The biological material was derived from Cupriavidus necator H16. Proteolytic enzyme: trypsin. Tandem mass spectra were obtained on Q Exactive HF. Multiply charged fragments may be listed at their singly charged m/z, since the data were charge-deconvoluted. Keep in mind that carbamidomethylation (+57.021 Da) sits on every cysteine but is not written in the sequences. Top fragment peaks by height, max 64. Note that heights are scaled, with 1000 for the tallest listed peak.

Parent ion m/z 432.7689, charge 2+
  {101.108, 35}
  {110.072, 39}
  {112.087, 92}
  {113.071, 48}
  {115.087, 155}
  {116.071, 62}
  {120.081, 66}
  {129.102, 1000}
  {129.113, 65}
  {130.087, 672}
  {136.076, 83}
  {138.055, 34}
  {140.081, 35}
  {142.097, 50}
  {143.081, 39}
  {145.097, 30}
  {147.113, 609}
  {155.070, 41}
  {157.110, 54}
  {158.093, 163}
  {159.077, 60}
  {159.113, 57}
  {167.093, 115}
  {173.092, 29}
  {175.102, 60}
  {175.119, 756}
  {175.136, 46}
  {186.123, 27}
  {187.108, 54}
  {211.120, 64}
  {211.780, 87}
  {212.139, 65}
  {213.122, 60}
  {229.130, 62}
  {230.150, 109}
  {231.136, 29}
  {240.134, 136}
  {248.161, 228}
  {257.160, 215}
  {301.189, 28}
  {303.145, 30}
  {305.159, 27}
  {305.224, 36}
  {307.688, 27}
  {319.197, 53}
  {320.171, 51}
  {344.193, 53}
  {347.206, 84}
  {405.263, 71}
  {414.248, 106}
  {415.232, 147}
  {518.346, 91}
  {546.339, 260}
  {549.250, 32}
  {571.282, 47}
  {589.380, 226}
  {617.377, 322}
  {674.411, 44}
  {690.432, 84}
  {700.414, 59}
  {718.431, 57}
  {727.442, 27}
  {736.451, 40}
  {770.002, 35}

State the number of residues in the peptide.
Length: 7 residues.

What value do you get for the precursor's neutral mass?
Mass (neutral) 863.523 Da, computed as (m/z − 1.00728) × 2.

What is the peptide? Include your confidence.
RYIIATK
Confidence in the match: probable

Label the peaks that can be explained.
147.113: y1, 248.161: y2, 319.197: y3, 320.171: b2, 546.339: b4, 617.377: b5, 718.431: b6, 129.102: y1-18, 130.087: y1-17, 230.150: y2-18, 231.136: y2-17, 301.189: y3-18, 303.145: b2-17, 700.414: b6-18, 129.113: a1, 405.263: a3, 518.346: a4, 589.380: a5, 690.432: a6, 101.108: imm K, 112.087: imm R-17, 136.076: imm Y